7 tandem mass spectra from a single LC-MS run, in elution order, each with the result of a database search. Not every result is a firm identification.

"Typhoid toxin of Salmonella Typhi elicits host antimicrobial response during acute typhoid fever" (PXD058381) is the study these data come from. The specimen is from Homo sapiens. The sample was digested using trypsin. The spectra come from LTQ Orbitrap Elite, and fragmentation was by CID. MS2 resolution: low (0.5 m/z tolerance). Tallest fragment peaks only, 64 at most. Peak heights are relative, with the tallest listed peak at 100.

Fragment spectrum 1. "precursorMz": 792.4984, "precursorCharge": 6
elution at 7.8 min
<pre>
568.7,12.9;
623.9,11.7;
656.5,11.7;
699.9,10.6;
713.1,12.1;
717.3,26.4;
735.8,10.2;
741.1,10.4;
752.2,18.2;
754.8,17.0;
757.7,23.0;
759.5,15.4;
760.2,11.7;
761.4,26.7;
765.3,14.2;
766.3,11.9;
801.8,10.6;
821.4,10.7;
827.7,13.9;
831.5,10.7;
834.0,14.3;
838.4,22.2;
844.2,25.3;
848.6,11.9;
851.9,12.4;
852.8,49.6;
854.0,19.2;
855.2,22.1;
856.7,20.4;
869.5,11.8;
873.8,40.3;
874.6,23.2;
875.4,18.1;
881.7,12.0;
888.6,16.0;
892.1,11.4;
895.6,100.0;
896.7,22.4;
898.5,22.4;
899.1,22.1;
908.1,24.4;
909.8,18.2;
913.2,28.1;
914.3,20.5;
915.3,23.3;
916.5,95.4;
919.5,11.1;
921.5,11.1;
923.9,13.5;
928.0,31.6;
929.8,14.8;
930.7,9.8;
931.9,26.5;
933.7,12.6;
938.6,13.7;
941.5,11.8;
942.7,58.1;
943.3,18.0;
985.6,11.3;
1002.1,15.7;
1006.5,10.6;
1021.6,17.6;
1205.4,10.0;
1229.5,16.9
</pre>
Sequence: unknown
Precursor neutral mass: 4748.947 Da

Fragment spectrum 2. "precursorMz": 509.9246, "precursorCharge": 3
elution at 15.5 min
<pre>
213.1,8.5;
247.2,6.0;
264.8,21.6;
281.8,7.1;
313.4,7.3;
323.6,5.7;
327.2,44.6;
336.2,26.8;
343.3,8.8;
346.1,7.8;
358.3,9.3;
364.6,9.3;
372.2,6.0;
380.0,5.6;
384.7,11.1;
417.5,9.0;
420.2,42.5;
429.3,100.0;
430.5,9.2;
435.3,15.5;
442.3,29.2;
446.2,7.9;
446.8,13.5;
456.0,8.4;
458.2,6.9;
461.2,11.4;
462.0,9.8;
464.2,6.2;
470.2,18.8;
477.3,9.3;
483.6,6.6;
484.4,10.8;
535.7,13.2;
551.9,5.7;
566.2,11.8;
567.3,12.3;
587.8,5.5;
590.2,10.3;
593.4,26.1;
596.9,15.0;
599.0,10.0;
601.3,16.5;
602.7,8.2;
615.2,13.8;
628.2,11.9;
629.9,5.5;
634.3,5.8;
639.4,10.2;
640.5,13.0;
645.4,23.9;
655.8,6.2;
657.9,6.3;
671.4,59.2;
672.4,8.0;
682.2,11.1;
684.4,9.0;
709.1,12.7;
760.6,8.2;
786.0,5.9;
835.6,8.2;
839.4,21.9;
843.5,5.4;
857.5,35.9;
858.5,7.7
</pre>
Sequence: GLRPSC[Carbamidomethyl]PN[Deamidated]SQSPVK - 0.85
Share of listed intensity explained: 46%
Bonds covered: 5 of 13
Precursor neutral mass: 1526.752 Da
Stretches of unproven order: G1-R3, P4-C6, S9-S11, P12-K14
Annotated peaks:
<pre>
213.1,8.5 = ?;
247.2,6.0 = ?;
264.8,21.6 = ?;
281.8,7.1 = ?;
313.4,7.3 = ?;
323.6,5.7 = ?;
327.2,44.6 = b3+;
336.2,26.8 = ?;
343.3,8.8 = y3+;
346.1,7.8 = ?;
358.3,9.3 = ?;
364.6,9.3 = ?;
372.2,6.0 = ?;
380.0,5.6 = ?;
384.7,11.1 = b7++;
417.5,9.0 = ?;
420.2,42.5 = y8-H2O++;
429.3,100.0 = y8++;
430.5,9.2 = ?;
435.3,15.5 = ?;
442.3,29.2 = b8++;
446.2,7.9 = ?;
446.8,13.5 = ?;
456.0,8.4 = ?;
458.2,6.9 = ?;
461.2,11.4 = ?;
462.0,9.8 = ?;
464.2,6.2 = ?;
470.2,18.8 = ?;
477.3,9.3 = ?;
483.6,6.6 = ?;
484.4,10.8 = ?;
535.7,13.2 = ?;
551.9,5.7 = ?;
566.2,11.8 = ?;
567.3,12.3 = ?;
587.8,5.5 = ?;
590.2,10.3 = ?;
593.4,26.1 = b11++;
596.9,15.0 = ?;
599.0,10.0 = ?;
601.3,16.5 = y11++;
602.7,8.2 = ?;
615.2,13.8 = ?;
628.2,11.9 = ?;
629.9,5.5 = ?;
634.3,5.8 = ?;
639.4,10.2 = ?;
640.5,13.0 = ?;
645.4,23.9 = y6+;
655.8,6.2 = ?;
657.9,6.3 = ?;
671.4,59.2 = b6+;
672.4,8.0 = b6+ iso1;
682.2,11.1 = ?;
684.4,9.0 = ?;
709.1,12.7 = ?;
760.6,8.2 = y7+;
786.0,5.9 = ?;
835.6,8.2 = ?;
839.4,21.9 = ?;
843.5,5.4 = ?;
857.5,35.9 = y8+;
858.5,7.7 = y8+ iso1
</pre>

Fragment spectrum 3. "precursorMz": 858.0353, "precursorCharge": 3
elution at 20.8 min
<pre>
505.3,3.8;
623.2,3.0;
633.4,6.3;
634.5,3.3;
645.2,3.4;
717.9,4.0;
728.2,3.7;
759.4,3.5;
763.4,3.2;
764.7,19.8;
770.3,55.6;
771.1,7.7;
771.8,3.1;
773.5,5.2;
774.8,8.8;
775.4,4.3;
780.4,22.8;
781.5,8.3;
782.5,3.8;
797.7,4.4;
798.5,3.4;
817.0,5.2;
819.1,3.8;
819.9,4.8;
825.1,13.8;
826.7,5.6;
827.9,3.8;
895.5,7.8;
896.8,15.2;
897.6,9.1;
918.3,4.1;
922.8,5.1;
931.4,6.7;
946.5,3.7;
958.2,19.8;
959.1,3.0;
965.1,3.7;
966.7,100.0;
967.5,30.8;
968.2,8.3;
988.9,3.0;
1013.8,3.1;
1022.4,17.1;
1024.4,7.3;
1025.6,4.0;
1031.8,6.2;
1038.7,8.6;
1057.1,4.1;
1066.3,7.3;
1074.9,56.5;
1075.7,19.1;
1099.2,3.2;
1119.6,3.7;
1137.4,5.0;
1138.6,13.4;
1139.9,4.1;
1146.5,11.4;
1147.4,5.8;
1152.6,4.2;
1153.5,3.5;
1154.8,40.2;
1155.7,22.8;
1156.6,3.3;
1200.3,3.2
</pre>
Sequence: TYC[Carbamidomethyl]SEPEKVDKD[Dehydrated]NEDFQESNR - 0.35 or TYC[Carbamidomethyl]SEPEKVD[Dehydrated]KDNEDFQESNR - 0.30 or TYC[Carbamidomethyl]SEPE[Dehydrated]KVDKDNEDFQESNR - 0.15
Positional isomers that this scan does not fully resolve.
Precursor neutral mass: 2571.084 Da
Annotated peaks under the best match:
<pre>
505.3,3.8 = y4+;
623.2,3.0 = ?;
633.4,6.3 = y5+;
634.5,3.3 = y5+ iso1;
645.2,3.4 = ?;
717.9,4.0 = b12++;
728.2,3.7 = ?;
759.4,3.5 = ?;
763.4,3.2 = ?;
764.7,19.8 = ?;
770.3,55.6 = y19+++;
771.1,7.7 = ?;
771.8,3.1 = ?;
773.5,5.2 = ?;
774.8,8.8 = b13++;
775.4,4.3 = ?;
780.4,22.8 = y6+;
781.5,8.3 = y6+ iso1;
782.5,3.8 = ?;
797.7,4.4 = ?;
798.5,3.4 = ?;
817.0,5.2 = ?;
819.1,3.8 = ?;
819.9,4.8 = ?;
825.1,13.8 = ?;
826.7,5.6 = ?;
827.9,3.8 = ?;
895.5,7.8 = y7+;
896.8,15.2 = b15++;
897.6,9.1 = ?;
918.3,4.1 = ?;
922.8,5.1 = ?;
931.4,6.7 = ?;
946.5,3.7 = ?;
958.2,19.8 = ?;
959.1,3.0 = ?;
965.1,3.7 = ?;
966.7,100.0 = y16++;
967.5,30.8 = ?;
968.2,8.3 = ?;
988.9,3.0 = ?;
1013.8,3.1 = ?;
1022.4,17.1 = ?;
1024.4,7.3 = y8+;
1025.6,4.0 = ?;
1031.8,6.2 = ?;
1038.7,8.6 = ?;
1057.1,4.1 = ?;
1066.3,7.3 = ?;
1074.9,56.5 = y18++;
1075.7,19.1 = ?;
1099.2,3.2 = b18++;
1119.6,3.7 = ?;
1137.4,5.0 = ?;
1138.6,13.4 = y9+;
1139.9,4.1 = ?;
1146.5,11.4 = ?;
1147.4,5.8 = ?;
1152.6,4.2 = ?;
1153.5,3.5 = ?;
1154.8,40.2 = y19++;
1155.7,22.8 = ?;
1156.6,3.3 = ?;
1200.3,3.2 = ?
</pre>

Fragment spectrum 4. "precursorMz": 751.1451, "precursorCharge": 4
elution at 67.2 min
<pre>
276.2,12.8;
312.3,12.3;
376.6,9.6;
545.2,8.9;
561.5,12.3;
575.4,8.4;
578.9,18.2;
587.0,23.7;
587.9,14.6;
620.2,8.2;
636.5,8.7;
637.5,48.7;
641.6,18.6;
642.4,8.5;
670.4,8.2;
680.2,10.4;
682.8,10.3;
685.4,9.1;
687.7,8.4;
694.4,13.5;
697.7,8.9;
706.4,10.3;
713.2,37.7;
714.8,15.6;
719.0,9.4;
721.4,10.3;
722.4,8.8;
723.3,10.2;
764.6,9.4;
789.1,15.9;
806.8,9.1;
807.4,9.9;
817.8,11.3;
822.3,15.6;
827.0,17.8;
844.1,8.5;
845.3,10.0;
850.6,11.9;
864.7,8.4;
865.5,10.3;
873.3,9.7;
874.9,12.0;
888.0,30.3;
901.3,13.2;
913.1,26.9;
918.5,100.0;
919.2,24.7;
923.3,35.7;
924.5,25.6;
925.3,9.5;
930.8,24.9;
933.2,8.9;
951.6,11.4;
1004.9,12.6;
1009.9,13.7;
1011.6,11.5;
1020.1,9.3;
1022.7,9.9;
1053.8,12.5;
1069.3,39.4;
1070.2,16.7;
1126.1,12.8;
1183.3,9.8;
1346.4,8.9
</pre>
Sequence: VLQIEKEGAIHREELVYELNPLDHR picked at isotope +1 - 0.40 or VLQIEKEGAIHREELVYELN[Deamidated]PLDHR - 0.35 or VLQ[Deamidated]IEKEGAIHREELVYELNPLDHR - 0.05
Precursor neutral mass: 3000.551 Da (M+1 peak)
Annotated peaks under the best match:
<pre>
276.2,12.8 = ?;
312.3,12.3 = y2+;
376.6,9.6 = ?;
545.2,8.9 = b14+++;
561.5,12.3 = ?;
575.4,8.4 = ?;
578.9,18.2 = y9++;
587.0,23.7 = ?;
587.9,14.6 = ?;
620.2,8.2 = ?;
636.5,8.7 = ?;
637.5,48.7 = y5+;
641.6,18.6 = ?;
642.4,8.5 = ?;
670.4,8.2 = ?;
680.2,10.4 = ?;
682.8,10.3 = ?;
685.4,9.1 = ?;
687.7,8.4 = ?;
694.4,13.5 = b6-NH3+;
697.7,8.9 = ?;
706.4,10.3 = ?;
713.2,37.7 = b18+++;
714.8,15.6 = ?;
719.0,9.4 = ?;
721.4,10.3 = ?;
722.4,8.8 = ?;
723.3,10.2 = ?;
764.6,9.4 = ?;
789.1,15.9 = ?;
806.8,9.1 = ?;
807.4,9.9 = ?;
817.8,11.3 = ?;
822.3,15.6 = ?;
827.0,17.8 = ?;
844.1,8.5 = ?;
845.3,10.0 = ?;
850.6,11.9 = ?;
864.7,8.4 = y7+ or b15-H2O++;
865.5,10.3 = ?;
873.3,9.7 = ?;
874.9,12.0 = ?;
888.0,30.3 = y22+++;
901.3,13.2 = ?;
913.1,26.9 = ?;
918.5,100.0 = ?;
919.2,24.7 = ?;
923.3,35.7 = b16++;
924.5,25.6 = ?;
925.3,9.5 = ?;
930.8,24.9 = ?;
933.2,8.9 = ?;
951.6,11.4 = y15-H2O++ or b9-NH3+;
1004.9,12.6 = b17++;
1009.9,13.7 = ?;
1011.6,11.5 = ?;
1020.1,9.3 = ?;
1022.7,9.9 = ?;
1053.8,12.5 = ?;
1069.3,39.4 = b18++;
1070.2,16.7 = ?;
1126.1,12.8 = b19++;
1183.3,9.8 = ?;
1346.4,8.9 = ?
</pre>

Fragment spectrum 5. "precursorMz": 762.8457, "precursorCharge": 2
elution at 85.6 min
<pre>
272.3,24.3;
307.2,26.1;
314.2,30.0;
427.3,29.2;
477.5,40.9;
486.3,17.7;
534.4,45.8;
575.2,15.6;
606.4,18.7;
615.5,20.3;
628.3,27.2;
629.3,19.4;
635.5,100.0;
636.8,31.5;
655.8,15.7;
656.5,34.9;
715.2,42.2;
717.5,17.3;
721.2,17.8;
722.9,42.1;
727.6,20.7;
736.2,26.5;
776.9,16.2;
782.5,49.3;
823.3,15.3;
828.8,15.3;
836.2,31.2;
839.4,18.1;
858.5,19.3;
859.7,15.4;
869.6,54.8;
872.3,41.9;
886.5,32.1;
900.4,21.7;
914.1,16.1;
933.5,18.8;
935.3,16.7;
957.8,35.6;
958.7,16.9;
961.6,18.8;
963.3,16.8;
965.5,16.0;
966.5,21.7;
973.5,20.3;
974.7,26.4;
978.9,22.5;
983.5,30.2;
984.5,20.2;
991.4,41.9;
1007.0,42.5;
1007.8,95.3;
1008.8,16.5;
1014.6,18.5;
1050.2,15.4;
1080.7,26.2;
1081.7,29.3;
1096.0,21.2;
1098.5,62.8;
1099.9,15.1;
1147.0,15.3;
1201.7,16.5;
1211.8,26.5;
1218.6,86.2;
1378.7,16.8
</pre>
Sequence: [Formyl]-GEVLDNSFTGGIC[Carbamidomethyl]K - 0.80
Precursor neutral mass: 1523.677 Da
Annotated peaks:
<pre>
272.3,24.3 = ?;
307.2,26.1 = y2+;
314.2,30.0 = b3+;
427.3,29.2 = b4+;
477.5,40.9 = y4+;
486.3,17.7 = ?;
534.4,45.8 = y5+;
575.2,15.6 = ?;
606.4,18.7 = y11++;
615.5,20.3 = ?;
628.3,27.2 = ?;
629.3,19.4 = ?;
635.5,100.0 = y6+;
636.8,31.5 = ?;
655.8,15.7 = ?;
656.5,34.9 = b6+;
715.2,42.2 = ?;
717.5,17.3 = ?;
721.2,17.8 = ?;
722.9,42.1 = ?;
727.6,20.7 = ?;
736.2,26.5 = ?;
776.9,16.2 = ?;
782.5,49.3 = y7+;
823.3,15.3 = ?;
828.8,15.3 = ?;
836.2,31.2 = ?;
839.4,18.1 = ?;
858.5,19.3 = ?;
859.7,15.4 = ?;
869.6,54.8 = y8+;
872.3,41.9 = ?;
886.5,32.1 = ?;
900.4,21.7 = ?;
914.1,16.1 = ?;
933.5,18.8 = ?;
935.3,16.7 = ?;
957.8,35.6 = ?;
958.7,16.9 = ?;
961.6,18.8 = ?;
963.3,16.8 = ?;
965.5,16.0 = y9-H2O+;
966.5,21.7 = y9-NH3+;
973.5,20.3 = b9-H2O+;
974.7,26.4 = b9-NH3+;
978.9,22.5 = ?;
983.5,30.2 = y9+;
984.5,20.2 = y9+ iso1;
991.4,41.9 = b9+;
1007.0,42.5 = ?;
1007.8,95.3 = ?;
1008.8,16.5 = ?;
1014.6,18.5 = ?;
1050.2,15.4 = ?;
1080.7,26.2 = y10-H2O+;
1081.7,29.3 = ?;
1096.0,21.2 = ?;
1098.5,62.8 = y10+;
1099.9,15.1 = ?;
1147.0,15.3 = ?;
1201.7,16.5 = b12-NH3+;
1211.8,26.5 = y11+;
1218.6,86.2 = b12+;
1378.7,16.8 = b13+
</pre>

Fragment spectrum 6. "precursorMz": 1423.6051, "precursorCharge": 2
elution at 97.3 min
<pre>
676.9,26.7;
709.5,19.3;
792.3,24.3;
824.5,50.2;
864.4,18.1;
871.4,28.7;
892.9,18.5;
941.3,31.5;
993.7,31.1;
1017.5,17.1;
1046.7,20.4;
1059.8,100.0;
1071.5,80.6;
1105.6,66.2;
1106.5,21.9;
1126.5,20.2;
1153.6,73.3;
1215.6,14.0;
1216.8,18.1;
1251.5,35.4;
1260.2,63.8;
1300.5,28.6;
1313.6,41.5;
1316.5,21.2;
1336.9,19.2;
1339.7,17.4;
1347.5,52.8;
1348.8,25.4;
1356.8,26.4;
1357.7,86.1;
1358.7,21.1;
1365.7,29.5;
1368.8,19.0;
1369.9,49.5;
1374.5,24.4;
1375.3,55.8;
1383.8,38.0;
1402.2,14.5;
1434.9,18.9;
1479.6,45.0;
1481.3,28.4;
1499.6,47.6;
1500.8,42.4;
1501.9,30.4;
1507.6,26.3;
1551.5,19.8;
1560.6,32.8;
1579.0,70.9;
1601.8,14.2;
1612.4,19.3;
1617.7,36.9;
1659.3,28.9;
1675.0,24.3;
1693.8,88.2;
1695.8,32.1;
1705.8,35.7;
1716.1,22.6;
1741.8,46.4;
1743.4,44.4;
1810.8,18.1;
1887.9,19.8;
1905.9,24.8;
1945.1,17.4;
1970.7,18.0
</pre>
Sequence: ELSSFIDKGQELC[Carbamidomethyl]ADYSENTFTEY - 0.90
Share of listed intensity explained: 18%
Bonds covered: 5 of 23
Precursor neutral mass: 2845.196 Da
Stretches of unproven order: E1-S4, F5-Q10, E11-L12, A14-D15, Y16-Y24
Annotated peaks:
<pre>
676.9,26.7 = ?;
709.5,19.3 = ?;
792.3,24.3 = ?;
824.5,50.2 = ?;
864.4,18.1 = ?;
871.4,28.7 = ?;
892.9,18.5 = ?;
941.3,31.5 = ?;
993.7,31.1 = ?;
1017.5,17.1 = ?;
1046.7,20.4 = ?;
1059.8,100.0 = ?;
1071.5,80.6 = ?;
1105.6,66.2 = b10+;
1106.5,21.9 = b10+ iso1;
1126.5,20.2 = ?;
1153.6,73.3 = y9+;
1215.6,14.0 = y20++;
1216.8,18.1 = b11-H2O+;
1251.5,35.4 = ?;
1260.2,63.8 = ?;
1300.5,28.6 = ?;
1313.6,41.5 = ?;
1316.5,21.2 = ?;
1336.9,19.2 = ?;
1339.7,17.4 = y11+;
1347.5,52.8 = ?;
1348.8,25.4 = ?;
1356.8,26.4 = ?;
1357.7,86.1 = ?;
1358.7,21.1 = ?;
1365.7,29.5 = ?;
1368.8,19.0 = ?;
1369.9,49.5 = ?;
1374.5,24.4 = ?;
1375.3,55.8 = ?;
1383.8,38.0 = ?;
1402.2,14.5 = ?;
1434.9,18.9 = ?;
1479.6,45.0 = ?;
1481.3,28.4 = ?;
1499.6,47.6 = y12+;
1500.8,42.4 = ?;
1501.9,30.4 = ?;
1507.6,26.3 = ?;
1551.5,19.8 = ?;
1560.6,32.8 = ?;
1579.0,70.9 = ?;
1601.8,14.2 = ?;
1612.4,19.3 = ?;
1617.7,36.9 = ?;
1659.3,28.9 = ?;
1675.0,24.3 = ?;
1693.8,88.2 = b15+;
1695.8,32.1 = ?;
1705.8,35.7 = ?;
1716.1,22.6 = ?;
1741.8,46.4 = y14+;
1743.4,44.4 = ?;
1810.8,18.1 = ?;
1887.9,19.8 = ?;
1905.9,24.8 = ?;
1945.1,17.4 = ?;
1970.7,18.0 = ?
</pre>

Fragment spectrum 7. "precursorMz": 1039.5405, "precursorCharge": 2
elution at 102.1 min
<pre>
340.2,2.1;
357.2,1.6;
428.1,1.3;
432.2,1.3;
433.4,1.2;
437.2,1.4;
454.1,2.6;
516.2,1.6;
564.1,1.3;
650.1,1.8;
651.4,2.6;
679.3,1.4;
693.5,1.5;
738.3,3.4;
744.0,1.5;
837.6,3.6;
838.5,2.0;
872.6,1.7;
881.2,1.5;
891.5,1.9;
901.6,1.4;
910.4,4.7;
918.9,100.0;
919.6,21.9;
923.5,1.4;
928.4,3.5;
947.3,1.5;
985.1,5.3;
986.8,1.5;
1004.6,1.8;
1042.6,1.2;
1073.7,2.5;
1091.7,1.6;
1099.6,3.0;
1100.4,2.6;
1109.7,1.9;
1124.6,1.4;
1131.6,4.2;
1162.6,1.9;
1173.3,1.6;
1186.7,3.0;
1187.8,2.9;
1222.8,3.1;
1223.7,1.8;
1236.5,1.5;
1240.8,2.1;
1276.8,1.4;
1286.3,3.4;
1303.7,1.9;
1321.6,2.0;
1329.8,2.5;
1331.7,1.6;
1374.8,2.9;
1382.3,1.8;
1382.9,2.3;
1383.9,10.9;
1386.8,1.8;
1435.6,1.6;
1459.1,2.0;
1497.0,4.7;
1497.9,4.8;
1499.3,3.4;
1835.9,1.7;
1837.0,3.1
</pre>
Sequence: QLPGGQNPVSYVYLEVVSK picked at isotope +1 - 0.85
Share of listed intensity explained: 57%
Bonds covered: 6 of 18
Precursor neutral mass: 2077.066 Da (M+1 peak)
Stretches of unproven order: Q1-L2, P3-Q6, P8-V9, Y11-V12, Y13-K19
Annotated peaks:
<pre>
340.2,2.1 = ?;
357.2,1.6 = ?;
428.1,1.3 = ?;
432.2,1.3 = ?;
433.4,1.2 = ?;
437.2,1.4 = ?;
454.1,2.6 = ?;
516.2,1.6 = ?;
564.1,1.3 = ?;
650.1,1.8 = ?;
651.4,2.6 = ?;
679.3,1.4 = ?;
693.5,1.5 = ?;
738.3,3.4 = ?;
744.0,1.5 = ?;
837.6,3.6 = y7+;
838.5,2.0 = y7+ iso1;
872.6,1.7 = ?;
881.2,1.5 = ?;
891.5,1.9 = ?;
901.6,1.4 = ?;
910.4,4.7 = ?;
918.9,100.0 = y17++;
919.6,21.9 = y8-NH3+;
923.5,1.4 = ?;
928.4,3.5 = ?;
947.3,1.5 = ?;
985.1,5.3 = ?;
986.8,1.5 = ?;
1004.6,1.8 = ?;
1042.6,1.2 = ?;
1073.7,2.5 = ?;
1091.7,1.6 = ?;
1099.6,3.0 = y9+;
1100.4,2.6 = y9+ iso1;
1109.7,1.9 = ?;
1124.6,1.4 = ?;
1131.6,4.2 = ?;
1162.6,1.9 = ?;
1173.3,1.6 = ?;
1186.7,3.0 = y10+;
1187.8,2.9 = ?;
1222.8,3.1 = b12-H2O+;
1223.7,1.8 = ?;
1236.5,1.5 = ?;
1240.8,2.1 = b12+;
1276.8,1.4 = ?;
1286.3,3.4 = ?;
1303.7,1.9 = ?;
1321.6,2.0 = ?;
1329.8,2.5 = ?;
1331.7,1.6 = ?;
1374.8,2.9 = ?;
1382.3,1.8 = ?;
1382.9,2.3 = y12+;
1383.9,10.9 = ?;
1386.8,1.8 = ?;
1435.6,1.6 = ?;
1459.1,2.0 = ?;
1497.0,4.7 = y13+;
1497.9,4.8 = y13+ iso1;
1499.3,3.4 = ?;
1835.9,1.7 = ?;
1837.0,3.1 = ?
</pre>